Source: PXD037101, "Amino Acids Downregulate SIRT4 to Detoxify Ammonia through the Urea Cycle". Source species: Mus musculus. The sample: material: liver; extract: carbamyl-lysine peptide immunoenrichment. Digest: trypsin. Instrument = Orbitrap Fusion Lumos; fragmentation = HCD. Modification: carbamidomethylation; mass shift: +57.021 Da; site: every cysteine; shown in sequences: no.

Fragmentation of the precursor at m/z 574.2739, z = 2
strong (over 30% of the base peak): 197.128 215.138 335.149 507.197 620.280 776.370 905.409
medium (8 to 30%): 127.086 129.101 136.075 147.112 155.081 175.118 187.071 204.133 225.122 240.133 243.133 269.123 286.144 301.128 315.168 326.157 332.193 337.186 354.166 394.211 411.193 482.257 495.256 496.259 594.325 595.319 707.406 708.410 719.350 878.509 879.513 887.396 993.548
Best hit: ELEGVLGDCR
Estimated confidence: near certain
Theoretical neutral mass: 1146.5339 Da; Intensity explained: 57%; Bonds covered: 7 of 9; From protein: Arsenite methyltransferase (As3mt, Q91WU5); Species: Mus musculus; Residues the ladder does not order: E1-L2, G7-D8
Assigned peaks:
175.118 y1
335.149 y2
507.197 y4
620.280 y5
719.350 y6
776.370 y7
905.409 y8
243.133 b2
887.396 y8-H2O
225.122 b2-H2O
354.166 b3-H2O
215.138 a2
187.071 EG internal